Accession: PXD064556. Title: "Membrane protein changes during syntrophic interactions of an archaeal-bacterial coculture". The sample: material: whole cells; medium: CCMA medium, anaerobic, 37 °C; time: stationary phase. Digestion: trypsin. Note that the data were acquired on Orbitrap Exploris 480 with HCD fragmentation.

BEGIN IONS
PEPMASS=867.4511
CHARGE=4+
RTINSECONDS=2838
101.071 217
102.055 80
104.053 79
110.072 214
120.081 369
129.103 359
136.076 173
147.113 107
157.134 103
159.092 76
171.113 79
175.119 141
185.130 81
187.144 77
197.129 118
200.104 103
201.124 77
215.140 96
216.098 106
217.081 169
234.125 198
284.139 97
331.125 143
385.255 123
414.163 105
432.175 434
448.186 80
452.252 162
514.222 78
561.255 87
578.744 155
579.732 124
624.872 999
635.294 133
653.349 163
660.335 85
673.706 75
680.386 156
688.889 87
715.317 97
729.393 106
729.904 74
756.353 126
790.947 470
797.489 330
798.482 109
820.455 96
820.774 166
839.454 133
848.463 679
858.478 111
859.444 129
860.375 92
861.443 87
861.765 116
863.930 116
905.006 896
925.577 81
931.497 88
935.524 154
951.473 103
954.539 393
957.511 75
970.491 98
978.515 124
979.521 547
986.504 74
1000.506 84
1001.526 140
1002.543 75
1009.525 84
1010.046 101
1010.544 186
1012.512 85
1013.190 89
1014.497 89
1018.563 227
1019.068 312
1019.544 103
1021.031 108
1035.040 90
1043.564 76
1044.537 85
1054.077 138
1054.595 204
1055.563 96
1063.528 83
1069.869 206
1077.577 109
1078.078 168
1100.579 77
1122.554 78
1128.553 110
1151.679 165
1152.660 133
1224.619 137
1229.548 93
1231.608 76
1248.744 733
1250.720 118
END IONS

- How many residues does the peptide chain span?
  Its length is 31 residues.

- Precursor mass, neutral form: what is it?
  3465.775 Da, which is the difference m/z − 1.00728 multiplied by 4.

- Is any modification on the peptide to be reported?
  No.

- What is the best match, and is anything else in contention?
  SENTPWYNGPTLAQVIDGFQPPEKPTTLPLR
Probability correct: 0.99

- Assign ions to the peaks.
  m/z 624.87: y_11²⁺
m/z 905.01: y_16²⁺
m/z 1248.74: y_11
m/z 848.46: y_15²⁺
m/z 790.95: y_14²⁺
m/z 432.18: b_4
m/z 954.54: y_17²⁺
m/z 120.08: imm. F
m/z 797.49: y_7
m/z 1019.07: y_18²⁺ isotope
m/z 1018.56: y_18²⁺
m/z 101.07: imm. Q
m/z 1010.54: y_18-NH3²⁺ isotope
m/z 136.08: imm. Y
m/z 217.08: b_2
m/z 1151.68: y_10
m/z 452.25: PPEK internal
m/z 680.39: y_12-NH3²⁺
m/z 331.13: b_3
m/z 175.12: y_1
m/z 1054.08: y_19²⁺
m/z 839.45: y_15-H2O²⁺
m/z 385.26: y_3
m/z 197.13: TL-H2O internal
m/z 216.10: NT internal
m/z 414.16: b_4-H2O
m/z 200.10: AQ internal
m/z 157.13: LA-CO internal
m/z 1010.05: y_18-NH3²⁺
m/z 715.32: b_6
m/z 284.14: PW internal
m/z 215.14: TL internal
m/z 688.89: y_12²⁺
m/z 925.58: y_8
m/z 185.13: LA internal
m/z 102.06: imm. E
m/z 448.19: DGFQ internal
m/z 187.14: TL-CO internal
m/z 159.09: imm. W

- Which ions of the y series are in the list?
  y1, y3, y7, y8, y10, y11, y12, y14, y15, y16, y17, y18 and y19.

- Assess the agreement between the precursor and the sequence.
  The mass error is +5.3 ppm, as the calculated m/z is 867.4465.